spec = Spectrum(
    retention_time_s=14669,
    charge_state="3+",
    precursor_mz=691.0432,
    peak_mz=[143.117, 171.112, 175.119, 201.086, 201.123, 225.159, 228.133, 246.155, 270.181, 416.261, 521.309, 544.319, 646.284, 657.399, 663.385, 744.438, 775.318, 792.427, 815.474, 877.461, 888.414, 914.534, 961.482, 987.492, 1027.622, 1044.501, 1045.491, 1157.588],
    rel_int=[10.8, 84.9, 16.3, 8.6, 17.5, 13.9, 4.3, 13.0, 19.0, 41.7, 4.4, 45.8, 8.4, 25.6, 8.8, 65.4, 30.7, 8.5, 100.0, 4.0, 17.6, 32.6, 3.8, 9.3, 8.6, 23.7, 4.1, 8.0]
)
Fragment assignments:
143.117  a2
171.112  b2
175.119  y1
201.086  internal AE
201.123  internal SL
246.155  y2
270.181  b3
416.261  y4
544.319  y5
646.284  internal PAENYA
657.399  y6
744.438  y7
815.474  y8
914.534  y9
1027.622  y10
1044.501  b10
1157.588  b11
Shortlist:
- VAVPAENYAELVASLQGLAR - near certain, 99%
Mods: none
Chemical formula: C92H151N25O29
Explained intensity: 83%
Cleavages seen: 11 of 19
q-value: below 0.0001
Protein match: Glycine cleavage system transcriptional repressor (PP_0357, Q88QX7)
Neutral mass: 2070.108 Da
Order taken from the database: V1-A2, P4-E10, G17-L18

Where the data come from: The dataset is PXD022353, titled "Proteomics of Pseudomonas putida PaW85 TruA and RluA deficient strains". The sample was sourced from Pseudomonas putida KT2440. Experimental condition: strain: PaW85 (KT2440 isogenic); material: whole cells; genotype: rluA deletion; medium: M9 glucose + casamino acids; time: mid-log phase. The proteins were cleaved with trypsin. Measurements were performed with LTQ Orbitrap XL as the instrument.